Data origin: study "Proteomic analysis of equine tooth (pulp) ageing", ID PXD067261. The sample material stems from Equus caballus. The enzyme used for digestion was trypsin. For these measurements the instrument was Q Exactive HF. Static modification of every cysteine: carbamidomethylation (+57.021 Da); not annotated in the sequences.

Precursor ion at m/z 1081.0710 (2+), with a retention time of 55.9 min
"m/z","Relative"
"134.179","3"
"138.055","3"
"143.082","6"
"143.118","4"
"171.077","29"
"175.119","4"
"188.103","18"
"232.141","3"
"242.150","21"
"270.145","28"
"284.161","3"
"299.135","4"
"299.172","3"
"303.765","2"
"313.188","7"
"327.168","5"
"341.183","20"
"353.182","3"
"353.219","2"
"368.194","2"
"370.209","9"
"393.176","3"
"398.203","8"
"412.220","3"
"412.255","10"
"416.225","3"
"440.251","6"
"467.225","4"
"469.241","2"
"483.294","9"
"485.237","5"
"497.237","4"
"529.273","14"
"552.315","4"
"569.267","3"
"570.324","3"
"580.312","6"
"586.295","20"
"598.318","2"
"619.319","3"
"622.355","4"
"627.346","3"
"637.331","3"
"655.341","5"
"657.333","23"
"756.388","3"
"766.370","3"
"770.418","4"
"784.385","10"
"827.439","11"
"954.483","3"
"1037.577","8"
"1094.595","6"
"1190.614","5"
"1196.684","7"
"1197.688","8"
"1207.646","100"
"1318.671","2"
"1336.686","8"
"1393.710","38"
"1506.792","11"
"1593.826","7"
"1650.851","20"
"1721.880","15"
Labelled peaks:
y1: 175.119
y4: 416.225
y5: 529.273
y6: 586.295
y7: 657.333
y8: 770.418
y9: 827.439
y11: 1037.577
y12: 1094.595
y13: 1207.646
y14: 1336.686
y15: 1393.710
y16: 1506.792
y17: 1593.826
y18: 1650.851
y19: 1721.880
b3: 284.161
b4: 341.183
b5: 440.251
b8: 655.341
b11: 954.483
y6-NH3: 569.267
y13-NH3: 1190.614
y14-H2O: 1318.671
b8-H2O: 637.331
a2: 143.118
a4: 313.188
a5: 412.255
a8: 627.346
int(P[+15.9949]G-CO): 143.082
int(P[+15.9949]G): 171.077
int(GIA): 242.150
int(P[+15.9949]GV): 270.145
int(GIAG): 299.172
int(P[+15.9949]GVAG): 398.203
int(P[+15.9949]GVAGS): 485.237
Putative peptide: GLP[+15.9949]GVAGSLGEP[+15.9949]GPLGIAGP[+15.9949]P[+15.9949]GAR
Confidence: 70%
Close rivals: another sequence or form [30%]